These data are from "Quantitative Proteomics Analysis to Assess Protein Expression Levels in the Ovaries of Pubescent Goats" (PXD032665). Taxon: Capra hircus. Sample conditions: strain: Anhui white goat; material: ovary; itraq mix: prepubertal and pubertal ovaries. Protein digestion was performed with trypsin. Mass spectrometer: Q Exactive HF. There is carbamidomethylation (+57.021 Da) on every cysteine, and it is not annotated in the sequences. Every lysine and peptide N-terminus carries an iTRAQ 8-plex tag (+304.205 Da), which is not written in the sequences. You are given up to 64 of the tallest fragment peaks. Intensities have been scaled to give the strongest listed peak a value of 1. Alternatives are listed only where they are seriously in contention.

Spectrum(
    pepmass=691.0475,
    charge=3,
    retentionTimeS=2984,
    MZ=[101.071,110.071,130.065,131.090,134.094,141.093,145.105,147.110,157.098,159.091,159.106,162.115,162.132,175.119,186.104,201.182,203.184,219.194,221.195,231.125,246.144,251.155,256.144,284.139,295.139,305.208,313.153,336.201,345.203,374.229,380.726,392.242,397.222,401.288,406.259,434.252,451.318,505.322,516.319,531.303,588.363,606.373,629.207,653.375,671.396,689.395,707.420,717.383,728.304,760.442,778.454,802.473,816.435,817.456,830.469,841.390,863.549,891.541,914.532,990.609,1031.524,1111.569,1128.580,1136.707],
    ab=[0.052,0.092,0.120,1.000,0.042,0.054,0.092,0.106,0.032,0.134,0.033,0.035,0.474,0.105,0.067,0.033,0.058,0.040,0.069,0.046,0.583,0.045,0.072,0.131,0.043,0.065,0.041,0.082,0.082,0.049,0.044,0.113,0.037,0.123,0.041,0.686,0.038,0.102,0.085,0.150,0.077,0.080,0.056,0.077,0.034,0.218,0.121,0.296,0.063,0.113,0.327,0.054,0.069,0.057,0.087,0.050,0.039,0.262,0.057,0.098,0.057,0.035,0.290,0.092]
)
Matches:
1. EPWLLPSQYHDIIR (0.99)
Molecular formula: C90[13C]7H147N24[15N]O25
Calculated monoisotopic mass: 2070.1205 Da
Intensity explained: 34%
Bond coverage: 11 of 13
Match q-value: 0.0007
Neutral mass: 2070.121 Da
Order taken from the database: S7-Q8
Peaks accounted for: {"175.12": "y1+", "401.29": "y3+", "516.32": "y4+", "653.38": "y5+", "816.44": "y6+", "1031.52": "y8+", "1128.58": "y9+", "434.25": "b1+", "531.30": "b2+", "717.38": "b3+", "830.47": "b4+", "1111.57": "y9-NH3+", "406.26": "a1+", "689.40": "a3+", "802.47": "a4+", "397.22": "internal PWL", "101.07": "Q immonium", "110.07": "H immonium", "159.09": "W immonium"}